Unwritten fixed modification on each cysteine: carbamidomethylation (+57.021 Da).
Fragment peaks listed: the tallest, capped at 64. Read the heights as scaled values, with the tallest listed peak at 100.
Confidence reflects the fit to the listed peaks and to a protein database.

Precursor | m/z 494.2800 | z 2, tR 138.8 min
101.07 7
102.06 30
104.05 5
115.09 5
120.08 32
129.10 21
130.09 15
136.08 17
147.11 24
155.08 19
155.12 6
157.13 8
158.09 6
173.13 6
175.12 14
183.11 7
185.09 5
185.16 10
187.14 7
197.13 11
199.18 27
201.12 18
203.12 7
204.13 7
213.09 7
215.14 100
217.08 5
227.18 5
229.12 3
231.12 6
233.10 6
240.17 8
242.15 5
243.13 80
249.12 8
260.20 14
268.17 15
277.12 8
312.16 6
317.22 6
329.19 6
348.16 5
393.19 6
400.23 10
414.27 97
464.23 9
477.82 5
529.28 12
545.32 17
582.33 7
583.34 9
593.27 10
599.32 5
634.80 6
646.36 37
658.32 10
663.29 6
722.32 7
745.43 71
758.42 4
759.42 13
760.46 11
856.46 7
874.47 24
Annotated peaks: 147.11 = y1 | 260.20 = y2 | 317.22 = y3 | 414.27 = y4 | 545.32 = y5 | 646.36 = y6 | 745.43 = y7 | 874.47 = y8 | 243.13 = b2 | 129.10 = y1-H2O | 130.09 = y1-NH3 | 856.46 = y8-H2O | 215.14 = a2 | 155.08 = int(PG) | 173.13 = int(VT-CO) | 183.11 = int(VT-H2O) | 201.12 = int(VT) | 229.12 = int(Q[Deamidated]V) | 233.10 = int(TM) | 268.17 = int(PGI) | 104.05 = M immonium
Candidate peptides:
1) LQ[Deamidated]VTMPGIK	99%
Modifications: deamidation on Q2; Calculated mass: 986.5471 Da; Explained intensity: 60%; Backbone bonds with an ion: 8 of 8; Protein: Neuroblast differentiation-associated protein AHNAK (AHNAK, Q09666); Protein's organism: Homo sapiens; Measured neutral mass: 986.545 Da

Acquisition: The sample is from Homo sapiens. Sample conditions: material: cells; extract: HLA class I bound peptides (immunoprecipitation); fraction: SCX fraction 1. Fragmentation: HCD.